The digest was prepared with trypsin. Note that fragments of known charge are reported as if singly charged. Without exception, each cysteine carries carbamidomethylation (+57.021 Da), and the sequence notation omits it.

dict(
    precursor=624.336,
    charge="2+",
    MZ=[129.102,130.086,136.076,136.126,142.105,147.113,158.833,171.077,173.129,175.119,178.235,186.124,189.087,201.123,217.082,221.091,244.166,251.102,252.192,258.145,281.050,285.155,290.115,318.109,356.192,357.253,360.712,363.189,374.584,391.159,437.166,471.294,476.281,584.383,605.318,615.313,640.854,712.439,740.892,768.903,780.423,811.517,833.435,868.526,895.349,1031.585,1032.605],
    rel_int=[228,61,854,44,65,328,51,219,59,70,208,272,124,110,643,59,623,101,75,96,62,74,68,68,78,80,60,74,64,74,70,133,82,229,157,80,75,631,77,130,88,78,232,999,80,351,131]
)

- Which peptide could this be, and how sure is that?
  TDYGVQINLPK (firm)

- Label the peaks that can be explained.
  868.53 [y8], 136.08 [imm Y], 217.08 [b2], 712.44 [y6], 244.17 [y2], 1031.59 [y9], 147.11 [y1], 584.38 [y5], 129.10 [y1-H2O], 471.29 [y4], 189.09 [a2], 357.25 [y3], 356.19 [int(QIN)], 811.52 [y7], 285.16 [int(GVQ)], 437.17 [b4], 130.09 [y1-NH3], 221.09 [int(YG)]

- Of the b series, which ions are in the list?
  b2 and b4.

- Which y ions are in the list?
  y1, y2, y3, y4, y5, y6, y7, y8 and y9.

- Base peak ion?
  The annotation at m/z 868.526 is y8, which stands for the last 8 residues (GVQINLPK), charge 1+.

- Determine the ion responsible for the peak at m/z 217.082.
  mz=217.082; ion=b2; description=the first 2 residues (TD), charge 1+